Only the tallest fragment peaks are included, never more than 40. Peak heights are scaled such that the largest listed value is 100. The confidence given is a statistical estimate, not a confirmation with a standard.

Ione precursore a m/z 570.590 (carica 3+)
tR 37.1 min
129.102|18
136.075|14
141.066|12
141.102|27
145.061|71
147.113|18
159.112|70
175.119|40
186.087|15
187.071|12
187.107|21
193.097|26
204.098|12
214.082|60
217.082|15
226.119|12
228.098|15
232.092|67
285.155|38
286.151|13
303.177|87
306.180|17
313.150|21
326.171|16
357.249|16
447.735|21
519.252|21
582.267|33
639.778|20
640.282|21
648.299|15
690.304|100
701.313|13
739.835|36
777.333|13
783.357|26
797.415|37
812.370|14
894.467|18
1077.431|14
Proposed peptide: SGSVTDTEREESEQR [confident]
Monoisotopic mass: 1708.7500 Da; Matched intensity: 66%; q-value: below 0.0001; Taxon: Danio rerio; Order not shown by the fragments: S1-G2, T5-D6, T7-E10
Assignments:
mz,ion
145.061,b(2)
159.112,internal SV-CO
175.119,y(1)
187.107,internal SV
204.098,a(3)
214.082,b(3)-H2O
217.082,internal TD
232.092,b(3)
286.151,y(2)-NH3
303.177,y(2)
313.150,b(4)-H2O
519.252,y(4)
582.267,y(9)++
639.778,b(12)++
640.282,b(12)++ M+1
648.299,y(5)
690.304,y(11)++
739.835,y(12)++
783.357,y(13)++

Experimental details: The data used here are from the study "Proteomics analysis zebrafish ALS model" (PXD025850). The sample was taken from Danio rerio. Larvae lysed, TCA/acetone precipitation, urea, DTT reduction, iodoacetamide alkylation, trypsin digestion, C18 ZipTip cleanup; Easy-nLC II nanoLC on C18 column coupled to Q Exactive, data-dependent top17, 140 min gradient. Sample conditions: material: whole larvae; time: 6 days post fertilization. Proteolysis: trypsin. The measurements were made on Q Exactive.